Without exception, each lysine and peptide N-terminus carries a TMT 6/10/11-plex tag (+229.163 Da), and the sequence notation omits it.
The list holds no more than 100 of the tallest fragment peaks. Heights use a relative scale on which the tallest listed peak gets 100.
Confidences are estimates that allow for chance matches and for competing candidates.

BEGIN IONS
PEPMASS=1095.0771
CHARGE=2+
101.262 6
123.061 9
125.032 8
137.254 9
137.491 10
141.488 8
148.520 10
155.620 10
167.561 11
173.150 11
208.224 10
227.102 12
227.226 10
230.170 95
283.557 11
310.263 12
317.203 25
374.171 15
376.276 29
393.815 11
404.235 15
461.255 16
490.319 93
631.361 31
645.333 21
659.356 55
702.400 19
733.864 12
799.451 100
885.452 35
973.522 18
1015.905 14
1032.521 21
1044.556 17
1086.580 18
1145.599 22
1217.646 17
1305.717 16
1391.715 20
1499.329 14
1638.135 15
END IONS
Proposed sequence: SSGPTPEFLASSPPDNK 0.99
Formula: C91[13C]8H155N21[15N]2O32
Matched intensity: 68%
Neutral mass: 2188.140 Da
Annotated peaks: y_5 (799.451) | intact tag (230.170) | y_2 (490.319) | b_5 (659.356) | b_7 (885.452) | a_5 (631.361) | y_1 (376.276) | b_1 (317.203) | b_9 (1145.599) | b_8 (1032.521) | y_4 (702.400) | y_7 (973.522) | y_8 (1044.556) | b_3 (461.255) | internal PEF (374.171) | b_2 (404.235) | internal PE (227.102)

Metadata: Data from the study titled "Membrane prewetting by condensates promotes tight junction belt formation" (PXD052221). The sample derives from Canis lupus familiaris. Sample conditions: strain: MDCK-II. Protein cleavage by trypsin. Note that the instrument was Orbitrap Fusion Lumos.